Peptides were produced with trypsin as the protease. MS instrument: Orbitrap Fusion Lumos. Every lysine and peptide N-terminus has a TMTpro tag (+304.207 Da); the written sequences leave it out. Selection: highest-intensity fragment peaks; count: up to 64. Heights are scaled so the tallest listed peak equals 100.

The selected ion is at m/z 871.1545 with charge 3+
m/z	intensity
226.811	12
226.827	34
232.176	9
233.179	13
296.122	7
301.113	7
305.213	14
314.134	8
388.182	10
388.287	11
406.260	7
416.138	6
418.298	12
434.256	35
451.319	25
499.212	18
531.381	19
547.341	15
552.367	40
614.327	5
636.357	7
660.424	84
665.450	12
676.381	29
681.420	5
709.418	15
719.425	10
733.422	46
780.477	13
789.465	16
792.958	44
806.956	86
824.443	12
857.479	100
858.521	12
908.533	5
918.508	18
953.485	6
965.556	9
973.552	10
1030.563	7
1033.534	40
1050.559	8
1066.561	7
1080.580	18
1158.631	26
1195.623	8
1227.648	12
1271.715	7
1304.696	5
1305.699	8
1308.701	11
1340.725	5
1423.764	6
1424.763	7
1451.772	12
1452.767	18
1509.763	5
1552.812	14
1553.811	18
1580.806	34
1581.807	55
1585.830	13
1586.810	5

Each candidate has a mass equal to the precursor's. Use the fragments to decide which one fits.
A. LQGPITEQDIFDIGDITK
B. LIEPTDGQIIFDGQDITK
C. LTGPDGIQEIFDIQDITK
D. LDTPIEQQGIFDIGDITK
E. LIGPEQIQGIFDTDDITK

(B)
Totals of matched b and y ions: 6 for A, 18 for B, 6 for C, 6 for D and 6 for E.

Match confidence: very strong, 99%
Fragment assignments: int PTD-H2O = 296.122, int DGQ = 301.113, cleaved tag = 305.213, int PTD = 314.134, int DGQD = 416.138, b1+ = 418.298, y1+ = 451.319, int PTDGQ = 499.212, b2+ = 531.381, y2+ = 552.367, y8++ = 614.327, b3+ = 660.424, y3+ = 665.450, y4+ = 780.477, b5+ = 858.521, y5+ = 908.533, y6+ = 965.556, b6+ = 973.552, b7+ = 1030.563, y7+ = 1080.580, b8+ = 1158.631, y8+ = 1227.648, b9+ = 1271.715, y9+ = 1340.725